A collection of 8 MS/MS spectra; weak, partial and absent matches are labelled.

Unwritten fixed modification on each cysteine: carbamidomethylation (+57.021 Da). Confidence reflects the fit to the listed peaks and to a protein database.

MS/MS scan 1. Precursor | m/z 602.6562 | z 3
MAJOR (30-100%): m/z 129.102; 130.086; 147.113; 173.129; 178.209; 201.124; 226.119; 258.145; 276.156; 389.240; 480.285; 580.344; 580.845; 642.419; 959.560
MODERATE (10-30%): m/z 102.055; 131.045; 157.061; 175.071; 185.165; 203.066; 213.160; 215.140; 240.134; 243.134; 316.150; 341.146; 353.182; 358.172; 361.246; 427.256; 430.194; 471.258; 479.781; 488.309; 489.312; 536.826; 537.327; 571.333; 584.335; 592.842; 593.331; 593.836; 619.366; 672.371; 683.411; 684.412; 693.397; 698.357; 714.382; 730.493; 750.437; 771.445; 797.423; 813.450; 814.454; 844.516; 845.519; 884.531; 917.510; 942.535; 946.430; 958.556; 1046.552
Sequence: not identified
Precursor neutral mass: 1804.947 Da

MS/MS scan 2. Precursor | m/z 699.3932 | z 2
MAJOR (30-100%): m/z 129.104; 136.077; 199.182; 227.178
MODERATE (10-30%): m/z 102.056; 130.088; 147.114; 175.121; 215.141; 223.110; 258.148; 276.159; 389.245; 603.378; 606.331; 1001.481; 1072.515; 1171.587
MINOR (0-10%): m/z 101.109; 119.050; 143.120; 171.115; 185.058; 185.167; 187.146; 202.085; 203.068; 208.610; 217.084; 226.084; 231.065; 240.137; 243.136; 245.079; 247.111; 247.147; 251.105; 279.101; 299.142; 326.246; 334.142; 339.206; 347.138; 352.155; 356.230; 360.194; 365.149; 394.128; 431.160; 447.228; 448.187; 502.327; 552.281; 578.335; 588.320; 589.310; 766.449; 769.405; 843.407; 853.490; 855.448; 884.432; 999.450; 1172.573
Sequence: [Acetyl]-KSRFTSFLLEK - 99%
Mods: acetylation on the N-terminus | Precursor neutral mass: 1396.772 Da | Order not fixed by the main ion series: R3-F7
Peak annotations: imm. K at 101.109 | imm. E at 102.056 | y1-18 at 129.104 | y1-17 at 130.088 | a1 at 143.120 | y1 at 147.114 | b1 at 171.115 | b2-18 at 240.137 | b2 at 258.148 | y2 at 276.159 | y3 at 389.245 | y4 at 502.327

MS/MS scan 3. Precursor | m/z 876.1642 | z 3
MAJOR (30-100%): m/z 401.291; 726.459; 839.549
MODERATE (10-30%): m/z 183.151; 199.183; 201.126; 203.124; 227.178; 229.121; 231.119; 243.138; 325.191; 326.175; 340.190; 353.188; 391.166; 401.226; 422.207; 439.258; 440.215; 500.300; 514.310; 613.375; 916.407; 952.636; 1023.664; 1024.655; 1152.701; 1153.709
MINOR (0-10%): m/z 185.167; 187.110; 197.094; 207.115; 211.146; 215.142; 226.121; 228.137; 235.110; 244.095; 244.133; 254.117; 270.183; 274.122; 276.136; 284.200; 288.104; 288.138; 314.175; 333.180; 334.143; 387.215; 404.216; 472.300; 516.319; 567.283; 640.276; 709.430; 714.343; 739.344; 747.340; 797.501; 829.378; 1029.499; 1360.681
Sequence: unassigned
Precursor neutral mass: 2625.471 Da

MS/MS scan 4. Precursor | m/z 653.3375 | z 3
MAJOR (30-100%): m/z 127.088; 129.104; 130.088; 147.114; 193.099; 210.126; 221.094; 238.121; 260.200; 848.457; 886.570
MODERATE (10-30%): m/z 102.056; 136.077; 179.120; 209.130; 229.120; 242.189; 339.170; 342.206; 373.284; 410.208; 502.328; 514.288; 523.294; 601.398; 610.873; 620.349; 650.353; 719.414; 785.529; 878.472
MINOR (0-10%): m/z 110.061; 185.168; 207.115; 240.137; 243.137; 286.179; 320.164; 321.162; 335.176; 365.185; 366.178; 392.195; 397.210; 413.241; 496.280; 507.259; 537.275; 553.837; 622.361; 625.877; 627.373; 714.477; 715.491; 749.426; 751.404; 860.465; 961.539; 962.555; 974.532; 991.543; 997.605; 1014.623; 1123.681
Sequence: not identified
Precursor neutral mass: 1956.991 Da

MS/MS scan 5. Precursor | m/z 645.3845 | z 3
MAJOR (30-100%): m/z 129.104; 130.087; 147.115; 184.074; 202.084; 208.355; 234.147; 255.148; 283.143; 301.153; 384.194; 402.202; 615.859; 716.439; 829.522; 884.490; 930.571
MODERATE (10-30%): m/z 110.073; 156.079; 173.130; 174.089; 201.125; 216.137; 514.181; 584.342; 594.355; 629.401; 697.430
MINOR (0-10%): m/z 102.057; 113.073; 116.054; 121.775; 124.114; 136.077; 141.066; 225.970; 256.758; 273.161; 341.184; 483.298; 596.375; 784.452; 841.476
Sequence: no peptide assigned
Precursor neutral mass: 1933.132 Da

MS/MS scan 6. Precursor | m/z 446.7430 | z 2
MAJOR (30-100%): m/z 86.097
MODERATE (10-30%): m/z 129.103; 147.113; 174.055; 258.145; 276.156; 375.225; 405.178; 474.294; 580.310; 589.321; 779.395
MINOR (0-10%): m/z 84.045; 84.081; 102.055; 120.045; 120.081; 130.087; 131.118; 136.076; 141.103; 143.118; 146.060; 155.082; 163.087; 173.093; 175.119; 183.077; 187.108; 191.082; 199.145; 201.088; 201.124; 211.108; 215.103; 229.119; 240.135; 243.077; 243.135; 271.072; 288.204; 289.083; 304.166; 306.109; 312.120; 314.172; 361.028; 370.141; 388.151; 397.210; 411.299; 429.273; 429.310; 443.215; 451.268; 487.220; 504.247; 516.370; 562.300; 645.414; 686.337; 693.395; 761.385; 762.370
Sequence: [Acetyl]-MKNKAEK isolated at M+2 - 90%
Mods: acetylation on the N-terminus | Precursor neutral mass: 891.471 Da (M+2 peak) | Order not fixed by the main ion series: N3-A5
Peak annotations: imm. E-18 at 84.045 | imm. K-17 at 84.081 | imm. E at 102.055 | y1-18 at 129.103 | y1-17 at 130.087 | a1 at 146.060 | y1 at 147.113 | b1 at 174.055 | y2-18 at 258.145 | y2 at 276.156 | y5 at 589.321

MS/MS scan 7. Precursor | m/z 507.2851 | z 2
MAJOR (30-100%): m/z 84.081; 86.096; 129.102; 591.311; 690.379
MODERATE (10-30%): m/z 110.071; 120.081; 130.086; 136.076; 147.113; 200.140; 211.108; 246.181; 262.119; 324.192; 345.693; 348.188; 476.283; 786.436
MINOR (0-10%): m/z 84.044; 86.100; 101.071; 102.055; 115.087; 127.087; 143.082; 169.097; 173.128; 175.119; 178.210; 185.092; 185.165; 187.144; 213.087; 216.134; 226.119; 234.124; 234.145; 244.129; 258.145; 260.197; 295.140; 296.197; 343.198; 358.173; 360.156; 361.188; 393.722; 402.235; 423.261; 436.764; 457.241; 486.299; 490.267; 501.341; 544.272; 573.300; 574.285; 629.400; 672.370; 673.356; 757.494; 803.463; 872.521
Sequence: SIFKN[Deamidated]YIK - 99%
Mods: deamidation on N5 | Precursor neutral mass: 1012.556 Da | Order not fixed by the main ion series: S1-F3
Peak annotations: imm. K-17 at 84.081 | imm. L/I at 86.096 | imm. F at 120.081 | y1-18 at 129.102 | y1-17 at 130.086 | imm. Y at 136.076 | y1 at 147.113 | a2 at 173.128 | y2 at 260.197 | b3 at 348.188 | y3 at 423.261 | b4 at 476.283 | b5-18 at 573.300 | b5-17 at 574.285 | b5 at 591.311

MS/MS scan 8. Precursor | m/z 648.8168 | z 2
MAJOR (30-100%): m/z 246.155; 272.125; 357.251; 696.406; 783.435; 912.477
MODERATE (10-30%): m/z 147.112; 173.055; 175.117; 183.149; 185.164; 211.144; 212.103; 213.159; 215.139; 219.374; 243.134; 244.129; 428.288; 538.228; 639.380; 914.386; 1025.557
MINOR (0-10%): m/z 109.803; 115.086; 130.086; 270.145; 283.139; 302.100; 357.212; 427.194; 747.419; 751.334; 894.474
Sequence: unknown
Precursor neutral mass: 1295.619 Da

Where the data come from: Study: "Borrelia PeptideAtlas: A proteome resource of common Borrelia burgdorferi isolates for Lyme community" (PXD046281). organism=Borreliella burgdorferi. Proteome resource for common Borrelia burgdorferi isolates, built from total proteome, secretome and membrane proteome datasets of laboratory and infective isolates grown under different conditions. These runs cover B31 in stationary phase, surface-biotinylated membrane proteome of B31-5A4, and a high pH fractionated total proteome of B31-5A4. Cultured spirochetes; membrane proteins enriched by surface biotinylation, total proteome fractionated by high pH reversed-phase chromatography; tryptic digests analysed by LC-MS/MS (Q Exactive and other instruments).